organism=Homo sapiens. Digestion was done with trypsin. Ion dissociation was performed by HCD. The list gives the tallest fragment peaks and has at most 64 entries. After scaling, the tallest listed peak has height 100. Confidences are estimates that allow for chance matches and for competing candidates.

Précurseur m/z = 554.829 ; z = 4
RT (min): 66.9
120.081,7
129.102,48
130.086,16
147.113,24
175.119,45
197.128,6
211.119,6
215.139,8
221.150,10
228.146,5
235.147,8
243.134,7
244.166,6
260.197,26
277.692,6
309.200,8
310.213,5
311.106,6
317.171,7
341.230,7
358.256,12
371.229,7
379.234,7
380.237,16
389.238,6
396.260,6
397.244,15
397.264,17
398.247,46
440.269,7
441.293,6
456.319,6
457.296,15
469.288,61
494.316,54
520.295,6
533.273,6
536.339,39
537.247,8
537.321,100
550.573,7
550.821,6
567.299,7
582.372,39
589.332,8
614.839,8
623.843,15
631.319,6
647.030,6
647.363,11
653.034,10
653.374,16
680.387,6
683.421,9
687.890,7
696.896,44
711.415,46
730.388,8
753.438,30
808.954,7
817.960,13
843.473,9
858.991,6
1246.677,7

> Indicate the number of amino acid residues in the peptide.
The peptide has 18 residues.

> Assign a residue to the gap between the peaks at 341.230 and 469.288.
The separation is 128.058, consistent with glutamine (Q) at residue mass 128.059.

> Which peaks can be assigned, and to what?
147.113 y1 | 260.197 y2 | 389.238 y3 | 589.332 y9(2+) | 653.374 y10(2+) | 696.896 y11(2+) | 753.438 y12(2+) | 817.960 y13(2+) | 228.146 b2 | 341.230 b3 | 469.288 b4 | 235.147 b4(2+) | 582.372 b5 | 711.415 b6 | 380.237 b10(3+) | 653.034 b16(3+) | 129.102 y1-18 | 130.086 y1-17 | 371.229 y3-18 | 687.890 y11-18(2+) | 808.954 y13-18(2+) | 211.119 b2-17 | 441.293 a4 | 683.421 a6 | 550.573 precursor-17(4+) | 215.139 LE-28 internal | 243.134 LE internal | 120.081 imm. F | 550.821 precursor-17(4+) 13C

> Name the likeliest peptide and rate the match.
1. ARLQLELSKVREEFKELK | 0.99

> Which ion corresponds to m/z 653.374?
m/z 653.374: y10(2+), the last 10 residues (KVREEFKELK), charge 2+.

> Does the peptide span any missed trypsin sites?
4; cleavage was missed after R2, K9, R11 and K15.